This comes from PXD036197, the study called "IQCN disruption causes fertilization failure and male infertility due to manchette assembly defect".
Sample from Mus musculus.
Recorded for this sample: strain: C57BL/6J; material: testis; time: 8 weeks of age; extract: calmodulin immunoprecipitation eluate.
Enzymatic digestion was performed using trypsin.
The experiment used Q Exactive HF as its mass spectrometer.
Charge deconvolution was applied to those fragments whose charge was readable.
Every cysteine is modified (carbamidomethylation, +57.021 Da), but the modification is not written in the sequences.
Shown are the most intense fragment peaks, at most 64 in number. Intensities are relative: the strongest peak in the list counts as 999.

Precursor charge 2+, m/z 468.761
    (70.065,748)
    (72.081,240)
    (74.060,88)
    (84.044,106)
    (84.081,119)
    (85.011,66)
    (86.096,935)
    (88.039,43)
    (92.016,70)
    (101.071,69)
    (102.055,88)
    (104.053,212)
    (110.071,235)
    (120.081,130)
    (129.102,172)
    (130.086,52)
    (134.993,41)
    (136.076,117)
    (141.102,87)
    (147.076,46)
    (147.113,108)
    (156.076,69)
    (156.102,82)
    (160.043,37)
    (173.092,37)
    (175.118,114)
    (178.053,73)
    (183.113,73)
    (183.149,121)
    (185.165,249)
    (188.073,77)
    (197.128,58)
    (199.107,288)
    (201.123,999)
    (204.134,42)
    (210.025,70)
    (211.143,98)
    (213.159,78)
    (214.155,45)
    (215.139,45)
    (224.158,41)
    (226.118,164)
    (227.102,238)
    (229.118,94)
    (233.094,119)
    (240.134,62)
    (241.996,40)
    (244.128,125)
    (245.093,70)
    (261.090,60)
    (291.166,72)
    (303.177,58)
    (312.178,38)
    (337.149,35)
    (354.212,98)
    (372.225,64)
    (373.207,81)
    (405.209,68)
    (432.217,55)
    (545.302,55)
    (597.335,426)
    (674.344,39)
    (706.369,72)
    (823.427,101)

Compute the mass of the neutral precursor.
In daltons, 935.507, from (m/z − 1.00728) × 2.

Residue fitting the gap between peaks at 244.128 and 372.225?
Here the gap is 128.097, a match for lysine (K) with its residue mass of 128.095.

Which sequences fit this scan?
LPEPQKPQ
Reliability: 0.99

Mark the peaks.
{"147.076": "y1+", "244.128": "y2+", "372.225": "y3+", "597.335": "y5+", "823.427": "y7+", "211.143": "b2+", "226.118": "y2-H2O+", "227.102": "y2-NH3+", "354.212": "y3-H2O+", "183.149": "a2+", "70.065": "P immonium", "84.044": "E-H2O immonium", "84.081": "K-NH3 immonium", "86.096": "L/I immonium", "101.071": "Q immonium", "102.055": "E immonium"}

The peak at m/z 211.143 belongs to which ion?
The ion observed at m/z 211.143 is b2+. It represents the first 2 residues (LP), charge 1+.

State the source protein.
Tight junction protein 1 (Tjp1, P39447), residues 1325 to 1332.

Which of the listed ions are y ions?
y1, y2, y3, y5 and y7.

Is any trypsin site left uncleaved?
Count: 0.